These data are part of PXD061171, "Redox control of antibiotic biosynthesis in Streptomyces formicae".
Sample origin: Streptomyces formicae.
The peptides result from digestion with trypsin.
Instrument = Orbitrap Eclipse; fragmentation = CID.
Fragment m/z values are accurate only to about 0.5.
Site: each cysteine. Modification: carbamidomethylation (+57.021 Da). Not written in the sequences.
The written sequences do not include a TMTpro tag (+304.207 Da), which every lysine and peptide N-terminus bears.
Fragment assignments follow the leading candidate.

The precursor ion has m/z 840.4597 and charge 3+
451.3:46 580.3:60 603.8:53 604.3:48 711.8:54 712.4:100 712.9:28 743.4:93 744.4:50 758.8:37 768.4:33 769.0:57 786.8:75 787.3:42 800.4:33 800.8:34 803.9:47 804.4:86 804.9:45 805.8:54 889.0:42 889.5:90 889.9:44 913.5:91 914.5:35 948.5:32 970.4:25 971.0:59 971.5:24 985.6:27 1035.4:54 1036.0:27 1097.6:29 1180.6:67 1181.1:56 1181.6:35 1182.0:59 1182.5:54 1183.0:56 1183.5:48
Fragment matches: 451.3: y1, 580.3: y2, 603.8: b8^2, 711.8: b10^2, 743.4: y3, 744.4: y3 iso1, 768.4: b11^2, 804.4: b12^2, 889.5: b14^2, 913.5: y5, 914.5: y5 iso1, 971.0: b15^2, 1035.4: b16^2, 1097.6: y7
Proposed peptides: {"RLYGPEADTDLAGLYEK": "90%"}
Modifications: only the fixed ones; Intensity explained: 41%; Backbone bonds with an ion: 7 of 16; Protein: Putative cytochrome P450 (KY5_1426c, A0A291Q4Q3); Position in protein: 33-49; Neutral mass: 2518.357 Da; Residues the ladder does not order: R1-D8, T9-D10, G13-L14